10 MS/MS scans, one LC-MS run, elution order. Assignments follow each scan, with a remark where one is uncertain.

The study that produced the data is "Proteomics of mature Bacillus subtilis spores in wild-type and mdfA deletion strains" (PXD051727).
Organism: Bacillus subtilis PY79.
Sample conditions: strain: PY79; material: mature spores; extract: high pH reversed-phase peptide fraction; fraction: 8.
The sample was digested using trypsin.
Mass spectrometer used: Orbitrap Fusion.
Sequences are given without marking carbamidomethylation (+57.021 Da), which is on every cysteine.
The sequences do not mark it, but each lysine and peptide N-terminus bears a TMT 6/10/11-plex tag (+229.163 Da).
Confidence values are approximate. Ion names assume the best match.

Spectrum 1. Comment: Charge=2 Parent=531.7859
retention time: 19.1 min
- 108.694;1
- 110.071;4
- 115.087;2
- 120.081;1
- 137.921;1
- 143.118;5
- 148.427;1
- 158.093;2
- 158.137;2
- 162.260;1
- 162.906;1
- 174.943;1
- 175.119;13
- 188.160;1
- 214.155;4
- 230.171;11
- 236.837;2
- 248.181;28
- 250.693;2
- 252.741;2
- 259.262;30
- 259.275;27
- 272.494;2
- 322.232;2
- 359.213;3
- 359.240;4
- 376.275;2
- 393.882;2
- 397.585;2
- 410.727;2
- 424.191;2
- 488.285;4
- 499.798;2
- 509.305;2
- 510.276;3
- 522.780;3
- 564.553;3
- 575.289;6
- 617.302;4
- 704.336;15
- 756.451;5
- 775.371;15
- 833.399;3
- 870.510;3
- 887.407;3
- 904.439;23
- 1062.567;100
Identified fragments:
175.119: y1
359.240: y3
488.285: y4
359.213: b1
575.289: b3
704.336: b4
775.371: b5
158.093: y1-NH3
522.780: prec-H2O++
1062.567: prec
230.171: cleaved tag
Leading candidate: ESEEALR (70%)

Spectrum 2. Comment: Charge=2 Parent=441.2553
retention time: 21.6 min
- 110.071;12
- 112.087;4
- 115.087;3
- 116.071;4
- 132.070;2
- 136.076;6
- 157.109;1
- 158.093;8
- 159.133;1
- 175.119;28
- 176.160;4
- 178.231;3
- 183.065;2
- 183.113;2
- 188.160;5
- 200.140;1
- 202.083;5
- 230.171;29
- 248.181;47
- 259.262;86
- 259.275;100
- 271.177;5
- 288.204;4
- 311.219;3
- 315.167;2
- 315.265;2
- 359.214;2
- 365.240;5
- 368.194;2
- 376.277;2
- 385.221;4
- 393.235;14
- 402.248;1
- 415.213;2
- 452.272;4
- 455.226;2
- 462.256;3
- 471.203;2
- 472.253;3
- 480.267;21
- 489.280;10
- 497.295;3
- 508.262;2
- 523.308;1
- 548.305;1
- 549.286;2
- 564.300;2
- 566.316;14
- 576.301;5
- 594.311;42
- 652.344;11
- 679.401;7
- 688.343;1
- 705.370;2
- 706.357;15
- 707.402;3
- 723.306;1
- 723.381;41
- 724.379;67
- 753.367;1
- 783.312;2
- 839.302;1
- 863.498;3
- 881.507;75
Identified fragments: none made
Leading candidate: none found

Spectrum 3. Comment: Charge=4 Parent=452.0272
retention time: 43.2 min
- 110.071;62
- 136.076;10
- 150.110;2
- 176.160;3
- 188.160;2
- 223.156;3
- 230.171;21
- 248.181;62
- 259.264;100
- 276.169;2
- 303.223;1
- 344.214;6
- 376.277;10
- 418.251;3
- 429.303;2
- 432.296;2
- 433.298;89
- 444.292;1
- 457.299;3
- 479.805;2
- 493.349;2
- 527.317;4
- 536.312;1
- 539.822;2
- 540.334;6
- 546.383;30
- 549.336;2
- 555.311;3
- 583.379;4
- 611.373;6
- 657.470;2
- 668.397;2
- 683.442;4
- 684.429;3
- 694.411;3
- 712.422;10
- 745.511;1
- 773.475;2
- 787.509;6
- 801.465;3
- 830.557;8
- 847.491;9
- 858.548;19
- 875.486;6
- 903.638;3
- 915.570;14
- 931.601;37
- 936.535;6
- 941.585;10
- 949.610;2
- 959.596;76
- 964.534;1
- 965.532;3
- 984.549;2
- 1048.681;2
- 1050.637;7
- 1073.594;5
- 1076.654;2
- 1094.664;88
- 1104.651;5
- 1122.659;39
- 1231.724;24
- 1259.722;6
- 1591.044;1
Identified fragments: none made
Leading candidate: not identified

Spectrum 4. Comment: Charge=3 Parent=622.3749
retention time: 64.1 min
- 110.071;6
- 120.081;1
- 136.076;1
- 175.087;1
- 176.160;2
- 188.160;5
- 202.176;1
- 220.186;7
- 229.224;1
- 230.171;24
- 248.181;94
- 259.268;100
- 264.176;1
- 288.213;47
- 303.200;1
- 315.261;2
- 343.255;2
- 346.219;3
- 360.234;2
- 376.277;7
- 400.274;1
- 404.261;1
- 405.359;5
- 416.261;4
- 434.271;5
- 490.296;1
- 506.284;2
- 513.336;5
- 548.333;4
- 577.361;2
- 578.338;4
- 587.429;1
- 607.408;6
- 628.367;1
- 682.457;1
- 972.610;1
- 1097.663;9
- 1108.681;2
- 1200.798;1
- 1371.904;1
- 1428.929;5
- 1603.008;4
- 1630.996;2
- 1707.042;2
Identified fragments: none made
Leading candidate: none found

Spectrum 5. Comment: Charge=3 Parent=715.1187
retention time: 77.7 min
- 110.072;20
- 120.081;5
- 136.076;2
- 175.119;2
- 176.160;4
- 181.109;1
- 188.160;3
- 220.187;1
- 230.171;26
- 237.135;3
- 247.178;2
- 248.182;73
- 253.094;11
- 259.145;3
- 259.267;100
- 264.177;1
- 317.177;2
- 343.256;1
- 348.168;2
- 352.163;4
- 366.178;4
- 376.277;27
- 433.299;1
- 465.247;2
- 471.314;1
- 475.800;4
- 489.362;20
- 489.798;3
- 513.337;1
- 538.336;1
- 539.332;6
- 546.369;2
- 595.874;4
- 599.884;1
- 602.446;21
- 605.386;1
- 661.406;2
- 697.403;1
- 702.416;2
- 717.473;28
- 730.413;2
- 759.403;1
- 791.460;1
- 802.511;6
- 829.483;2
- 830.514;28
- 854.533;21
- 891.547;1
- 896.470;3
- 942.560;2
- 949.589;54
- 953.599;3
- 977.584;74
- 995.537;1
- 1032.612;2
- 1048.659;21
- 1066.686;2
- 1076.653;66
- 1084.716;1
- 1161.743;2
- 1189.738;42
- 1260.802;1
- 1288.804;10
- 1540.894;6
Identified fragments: none made
Leading candidate: none found

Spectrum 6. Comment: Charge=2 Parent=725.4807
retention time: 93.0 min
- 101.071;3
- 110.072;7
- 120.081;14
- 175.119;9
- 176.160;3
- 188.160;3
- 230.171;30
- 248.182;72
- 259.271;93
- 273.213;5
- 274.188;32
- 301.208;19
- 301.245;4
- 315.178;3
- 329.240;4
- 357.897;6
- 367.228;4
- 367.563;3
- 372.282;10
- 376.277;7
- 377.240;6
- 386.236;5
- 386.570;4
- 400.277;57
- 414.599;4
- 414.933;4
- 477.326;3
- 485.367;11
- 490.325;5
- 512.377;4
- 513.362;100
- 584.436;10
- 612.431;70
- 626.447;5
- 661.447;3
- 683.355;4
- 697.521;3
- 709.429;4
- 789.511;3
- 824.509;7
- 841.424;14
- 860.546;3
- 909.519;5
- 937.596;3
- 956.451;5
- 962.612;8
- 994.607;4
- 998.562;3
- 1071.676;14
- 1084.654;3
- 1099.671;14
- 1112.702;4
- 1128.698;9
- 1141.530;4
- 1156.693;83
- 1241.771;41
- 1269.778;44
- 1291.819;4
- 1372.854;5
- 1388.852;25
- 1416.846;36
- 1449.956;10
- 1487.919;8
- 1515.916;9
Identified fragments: none made
Leading candidate: no reliable match

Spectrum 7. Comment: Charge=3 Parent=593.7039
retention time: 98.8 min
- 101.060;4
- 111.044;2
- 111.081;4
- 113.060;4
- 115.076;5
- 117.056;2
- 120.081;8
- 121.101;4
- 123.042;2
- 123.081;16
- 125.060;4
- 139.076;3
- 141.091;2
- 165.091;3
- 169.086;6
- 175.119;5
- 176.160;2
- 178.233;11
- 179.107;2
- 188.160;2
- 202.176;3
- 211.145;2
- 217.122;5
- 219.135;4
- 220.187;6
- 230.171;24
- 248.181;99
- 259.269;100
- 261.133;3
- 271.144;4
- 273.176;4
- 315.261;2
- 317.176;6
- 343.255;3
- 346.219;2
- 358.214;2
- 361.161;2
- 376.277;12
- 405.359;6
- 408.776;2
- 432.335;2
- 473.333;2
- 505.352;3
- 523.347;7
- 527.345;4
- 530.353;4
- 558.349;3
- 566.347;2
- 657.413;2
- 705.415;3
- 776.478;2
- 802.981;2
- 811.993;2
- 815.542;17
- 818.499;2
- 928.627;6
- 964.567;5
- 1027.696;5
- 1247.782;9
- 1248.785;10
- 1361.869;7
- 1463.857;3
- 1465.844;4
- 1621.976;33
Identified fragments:
175.119: y1
964.567: y8
343.255: b1
815.542: b3
928.627: b4
1027.696: b5
1247.782: b7
315.261: a1
230.171: cleaved tag
1248.785: b7 iso1
Leading candidate: LKDLVYGLMLR (90%)

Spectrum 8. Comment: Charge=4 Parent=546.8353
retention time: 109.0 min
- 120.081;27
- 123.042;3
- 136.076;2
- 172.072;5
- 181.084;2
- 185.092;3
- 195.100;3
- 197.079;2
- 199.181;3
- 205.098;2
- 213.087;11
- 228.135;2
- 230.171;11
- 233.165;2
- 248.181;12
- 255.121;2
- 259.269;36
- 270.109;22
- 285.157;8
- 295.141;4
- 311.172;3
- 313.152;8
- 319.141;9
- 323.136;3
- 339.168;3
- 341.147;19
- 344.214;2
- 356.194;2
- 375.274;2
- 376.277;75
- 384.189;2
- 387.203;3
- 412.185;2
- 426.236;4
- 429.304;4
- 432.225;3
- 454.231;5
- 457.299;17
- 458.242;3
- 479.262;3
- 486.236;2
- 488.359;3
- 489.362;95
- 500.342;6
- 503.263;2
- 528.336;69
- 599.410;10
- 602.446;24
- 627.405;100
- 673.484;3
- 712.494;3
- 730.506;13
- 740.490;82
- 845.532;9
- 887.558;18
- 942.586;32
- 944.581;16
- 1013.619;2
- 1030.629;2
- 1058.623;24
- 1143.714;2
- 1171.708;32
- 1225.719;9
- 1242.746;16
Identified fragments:
376.277: y1
489.362: y2
602.446: y3
673.484: y4
730.506: y5
845.532: y6
942.586: y7
1013.619: y8
344.214: b2
457.299: b3
528.336: b4
627.405: b5
740.490: b6
887.558: b7
944.581: b8
1058.623: b9
1171.708: b10
1242.746: b11
1225.719: b11-NH3
429.304: a3
500.342: a4
599.410: a5
712.494: a6
1030.629: a9
1143.714: a10
172.072: internal GN
185.092: internal PD-CO
205.098: internal FG
213.087: internal PD
228.135: internal NL
270.109: internal PDG
285.157: internal GNL
319.141: internal FGN
341.147: internal APDG
356.194: internal GNLA
432.225: internal LFGN
454.231: internal PDGAI
120.081: imm F
230.171: cleaved tag
Leading candidate: GGLAVLFGNLAPDGAIIK (99%)

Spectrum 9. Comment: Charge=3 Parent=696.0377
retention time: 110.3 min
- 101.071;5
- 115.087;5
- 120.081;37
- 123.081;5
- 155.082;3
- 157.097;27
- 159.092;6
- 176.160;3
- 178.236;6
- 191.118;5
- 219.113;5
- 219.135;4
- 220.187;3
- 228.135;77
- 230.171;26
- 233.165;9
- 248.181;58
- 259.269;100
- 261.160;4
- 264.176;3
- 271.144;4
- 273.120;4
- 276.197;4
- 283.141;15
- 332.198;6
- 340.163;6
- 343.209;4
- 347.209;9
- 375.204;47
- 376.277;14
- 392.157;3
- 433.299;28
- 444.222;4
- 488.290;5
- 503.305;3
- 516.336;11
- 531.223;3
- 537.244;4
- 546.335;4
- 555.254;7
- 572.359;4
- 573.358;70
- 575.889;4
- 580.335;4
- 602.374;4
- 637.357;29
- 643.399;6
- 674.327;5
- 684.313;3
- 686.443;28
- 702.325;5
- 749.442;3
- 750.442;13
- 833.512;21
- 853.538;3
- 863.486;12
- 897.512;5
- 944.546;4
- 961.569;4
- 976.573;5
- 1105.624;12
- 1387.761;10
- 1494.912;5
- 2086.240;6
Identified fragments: none made
Leading candidate: no peptide assigned

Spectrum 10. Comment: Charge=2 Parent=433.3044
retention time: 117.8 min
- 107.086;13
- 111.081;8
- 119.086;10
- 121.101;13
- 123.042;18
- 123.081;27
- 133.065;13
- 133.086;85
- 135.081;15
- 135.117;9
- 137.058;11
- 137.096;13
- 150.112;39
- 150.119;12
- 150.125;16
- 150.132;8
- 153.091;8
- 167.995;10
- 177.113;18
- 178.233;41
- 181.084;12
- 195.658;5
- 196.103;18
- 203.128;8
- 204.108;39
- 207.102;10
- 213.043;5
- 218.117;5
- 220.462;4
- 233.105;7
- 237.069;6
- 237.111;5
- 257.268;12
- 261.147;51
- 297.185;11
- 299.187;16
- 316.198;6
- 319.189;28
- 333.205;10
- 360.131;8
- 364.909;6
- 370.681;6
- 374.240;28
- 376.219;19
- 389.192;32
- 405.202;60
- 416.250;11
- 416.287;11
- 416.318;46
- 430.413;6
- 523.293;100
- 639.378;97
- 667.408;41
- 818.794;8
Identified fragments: none made
Leading candidate: no reliable match